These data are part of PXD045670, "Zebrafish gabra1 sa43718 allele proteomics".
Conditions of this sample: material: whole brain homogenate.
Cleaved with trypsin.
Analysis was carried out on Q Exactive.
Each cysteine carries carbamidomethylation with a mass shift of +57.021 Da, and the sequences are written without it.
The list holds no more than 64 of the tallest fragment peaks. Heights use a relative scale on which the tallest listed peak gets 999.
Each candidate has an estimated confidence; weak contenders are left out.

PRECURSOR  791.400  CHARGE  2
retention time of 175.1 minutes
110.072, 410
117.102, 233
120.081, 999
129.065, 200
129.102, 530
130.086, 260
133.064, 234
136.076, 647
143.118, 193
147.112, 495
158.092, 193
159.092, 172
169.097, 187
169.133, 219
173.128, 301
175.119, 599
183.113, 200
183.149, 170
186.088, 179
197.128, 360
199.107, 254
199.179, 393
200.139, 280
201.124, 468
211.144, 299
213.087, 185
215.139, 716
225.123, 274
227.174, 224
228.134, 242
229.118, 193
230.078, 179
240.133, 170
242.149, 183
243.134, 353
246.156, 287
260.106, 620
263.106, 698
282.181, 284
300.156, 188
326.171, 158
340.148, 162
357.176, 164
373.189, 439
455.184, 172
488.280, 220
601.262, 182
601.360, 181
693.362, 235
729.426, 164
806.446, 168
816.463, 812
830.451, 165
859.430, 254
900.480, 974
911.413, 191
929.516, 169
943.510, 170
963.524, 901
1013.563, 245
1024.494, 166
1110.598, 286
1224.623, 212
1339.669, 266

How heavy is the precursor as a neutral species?
Applying (m/z − 1.00728) × 2 yields 1580.785 Da.

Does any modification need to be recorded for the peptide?
No, there is none to report.

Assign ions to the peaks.
imm F (120.081), y1-NH3 (158.092), y1 (175.119), a2 (215.139), b2-H2O (225.123), b2 (243.134), y2 (246.156), b3-H2O (340.148), b4-NH3 (455.184), y4 (488.280), b5-H2O (601.262), y5 (601.360), y6 (729.426), y7 (816.463), y8 (963.524), y9 (1110.598), y10 (1224.623), y11 (1339.669)

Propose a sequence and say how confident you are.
{"ELDNFFSQLEIAR": "99%"}

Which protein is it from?
Calretinin (calb2a, Q6PC44), residues 40 to 52.

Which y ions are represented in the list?
y1, y2, y4, y5, y6, y7, y8, y9, y10 and y11.